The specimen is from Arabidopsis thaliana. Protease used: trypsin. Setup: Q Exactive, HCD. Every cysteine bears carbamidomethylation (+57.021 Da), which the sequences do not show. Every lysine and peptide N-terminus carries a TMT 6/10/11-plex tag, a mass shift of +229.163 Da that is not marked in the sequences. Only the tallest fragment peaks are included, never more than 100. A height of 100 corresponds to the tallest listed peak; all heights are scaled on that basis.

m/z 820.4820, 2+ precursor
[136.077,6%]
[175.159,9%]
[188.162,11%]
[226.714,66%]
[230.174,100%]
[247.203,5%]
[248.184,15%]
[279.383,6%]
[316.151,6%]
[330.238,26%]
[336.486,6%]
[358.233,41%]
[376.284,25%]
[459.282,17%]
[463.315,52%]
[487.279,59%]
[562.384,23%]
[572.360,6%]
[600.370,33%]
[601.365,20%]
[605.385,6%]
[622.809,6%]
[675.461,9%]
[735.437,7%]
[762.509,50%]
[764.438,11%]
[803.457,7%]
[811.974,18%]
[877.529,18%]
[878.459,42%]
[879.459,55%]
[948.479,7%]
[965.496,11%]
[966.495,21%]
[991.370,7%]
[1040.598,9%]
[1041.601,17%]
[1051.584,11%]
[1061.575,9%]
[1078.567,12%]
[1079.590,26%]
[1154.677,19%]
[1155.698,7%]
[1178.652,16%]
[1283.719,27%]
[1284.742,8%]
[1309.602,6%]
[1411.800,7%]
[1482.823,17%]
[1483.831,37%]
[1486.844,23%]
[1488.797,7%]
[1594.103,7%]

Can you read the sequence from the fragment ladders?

The precursor's neutral mass is 1638.949 Da, given m/z 820.4820 and charge 2+.

The y ions, taken from the C-terminus, build up from water plus a proton (19.018):
y1 376.284: +357.266 = K(+229.16)
y2 463.315: +87.031 = S
y3 562.384: +99.069 = V
y4 675.461: +113.077 = L/I
y5 762.509: +87.048 = S
y6 877.529: +115.020 = D
y7 1040.598: +163.069 = Y
Going from the last y ion to the whole peptide (MH+): 599.36 = a gap, not read here

Starting from a proton (1.007), the b series reads from the N-terminus:
b1 358.233: +357.226 = Q with the terminal +229.16
b2 487.279: +129.046 = E
b3 600.370: +113.091 = L/I
b5 878.459: +278.089 = a gap, perhaps D + Y, or F + M, or M + M(+15.99)
b6 965.496: +87.037 = S
b7 1078.567: +113.071 = L/I
Spacing between the final b ion and MH+ minus water: 543.38 = a gap, not read here

For the matched peptide, QELYDSLVSK, the calculated mass is 1638.923 Da. These steps cannot tell L from I.

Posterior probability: 99%
Fragment matches:
  136.077 imm. Y
  230.174 tag ion
  316.151 internal DSL
  330.238 a1+
  358.233 b1+
  376.284 y1+
  459.282 a2+
  463.315 y2+
  487.279 b2+
  562.384 y3+
  572.360 a3+
  600.370 b3+
  601.365 b3+ 13C
  675.461 y4+
  762.509 y5+
  811.974 parent-NH3++
  877.529 y6+
  878.459 b5+
  948.479 b6-NH3+
  965.496 b6+
  1040.598 y7+
  1061.575 b7-NH3+
  1078.567 b7+